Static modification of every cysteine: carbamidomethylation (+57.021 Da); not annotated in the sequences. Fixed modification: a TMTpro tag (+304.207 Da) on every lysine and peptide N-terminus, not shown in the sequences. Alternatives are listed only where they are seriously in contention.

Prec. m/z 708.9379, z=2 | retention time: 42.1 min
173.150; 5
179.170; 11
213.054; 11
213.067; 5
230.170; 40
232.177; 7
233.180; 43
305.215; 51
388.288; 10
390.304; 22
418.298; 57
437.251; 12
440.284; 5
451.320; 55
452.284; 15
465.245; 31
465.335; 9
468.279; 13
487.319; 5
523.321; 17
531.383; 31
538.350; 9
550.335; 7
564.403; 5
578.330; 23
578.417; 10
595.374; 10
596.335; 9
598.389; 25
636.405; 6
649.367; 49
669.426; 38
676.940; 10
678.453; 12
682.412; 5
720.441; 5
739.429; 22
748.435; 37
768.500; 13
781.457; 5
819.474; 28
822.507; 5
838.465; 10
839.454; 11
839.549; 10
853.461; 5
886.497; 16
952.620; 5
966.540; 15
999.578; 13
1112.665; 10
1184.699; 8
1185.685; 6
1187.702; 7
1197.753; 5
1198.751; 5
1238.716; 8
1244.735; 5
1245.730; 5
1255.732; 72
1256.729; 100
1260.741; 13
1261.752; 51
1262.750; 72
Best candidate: LLFGSGSK (99%)
Modifications: only the fixed ones | Monoisotopic mass: 1415.8633 Da | Explained intensity: 25% | Bond coverage: 7 of 7 | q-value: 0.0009 | Precursor neutral mass: 1415.861 Da | Order taken from the database: none
Ion assignments: 451.320 (y1) | 538.350 (y2) | 595.374 (y3) | 682.412 (y4) | 739.429 (y5) | 886.497 (y6) | 999.578 (y7) | 418.298 (b1) | 531.383 (b2) | 678.453 (b3) | 822.507 (b5) | 390.304 (a1) | 305.215 (intact tag)

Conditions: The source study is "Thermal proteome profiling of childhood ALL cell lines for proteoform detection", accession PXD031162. Source species: Homo sapiens. Sample conditions: material: cells; health: childhood B cell precursor acute lymphoblastic leukemia; extract: soluble protein after heat treatment; fraction: 56. The proteins had been digested by trypsin. Which instrument and fragmentation? Q Exactive HF and HCD.